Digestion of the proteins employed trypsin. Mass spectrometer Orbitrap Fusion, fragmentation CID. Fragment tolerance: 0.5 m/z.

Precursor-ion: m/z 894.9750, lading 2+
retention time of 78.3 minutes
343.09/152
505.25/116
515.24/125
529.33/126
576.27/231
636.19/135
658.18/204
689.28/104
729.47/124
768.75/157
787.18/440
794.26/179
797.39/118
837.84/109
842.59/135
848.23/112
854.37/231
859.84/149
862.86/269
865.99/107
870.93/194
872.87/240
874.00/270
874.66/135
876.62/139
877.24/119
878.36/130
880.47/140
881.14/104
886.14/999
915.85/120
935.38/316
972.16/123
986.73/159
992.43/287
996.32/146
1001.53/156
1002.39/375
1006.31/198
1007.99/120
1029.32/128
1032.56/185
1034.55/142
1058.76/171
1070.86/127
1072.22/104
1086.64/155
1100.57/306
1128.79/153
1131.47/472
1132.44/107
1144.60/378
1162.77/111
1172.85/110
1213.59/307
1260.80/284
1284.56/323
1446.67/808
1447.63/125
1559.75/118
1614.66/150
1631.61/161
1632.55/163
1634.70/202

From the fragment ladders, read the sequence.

For precursor m/z 894.9750 and charge 2+: neutral mass 1787.935 Da.

Reading from the C-terminal end, the y series starts at water plus a proton (19.018):
y? 505.25: +486.23 = a gap (could be E + K(+229.16), in either order)
y? 576.27: +71.02 = A
y? 689.28: +113.01 = L/I
y? 1002.39: +313.11 = an open gap
y? 1131.47: +129.08 = E
y? 1446.67: +315.20 = a gap (could be E + W, in either order)
MH+ - last y ion: 342.27 = L/I with the terminal +229.16

The b series is read from the N-terminus and starts from a proton (1.007):
b1 343.09: +342.08 = L/I with the terminal +229.16
b2 529.33: +186.24 = W
b3 658.18: +128.85 = E
b4 787.18: +129.00 = E
b6 1029.32: +242.14 = a gap (could be E + L/I, or N + Q, in either order)
b7 1100.57: +71.25 = A
b8 1213.59: +113.02 = L/I
b9 1284.56: +70.97 = A
b? 1614.66: +330.10 = an open gap
Mass difference, last b ion to MH+ minus H2O: 156.27 = R

Combined: [TMT6plex]-LWEE<242.14>ALA<330.10>R. These steps give only the mass of each gap. Mass does not tell L from I, so L stands for either.

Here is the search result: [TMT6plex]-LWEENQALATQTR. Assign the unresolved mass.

Gap 242.14 -> NQ (242.102)
Gap 330.10 -> TQT (330.154)
Whole peptide: calculated 1787.937 Da, measured 1787.935.

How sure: 99%
Fragment ions: 886.14 precursor-18^2+; 1446.67 y12; 1131.47 y10; 787.18 b4; 1002.39 y9; 1284.56 b9; 1213.59 b8; 1100.57 b7; 576.27 y5; 658.18 b3; 343.09 b1; 1614.66 b12; 1029.32 b6; 529.33 b2; 1447.63 y12 isotope; 505.25 y4; 1132.44 y10 isotope; 689.28 y6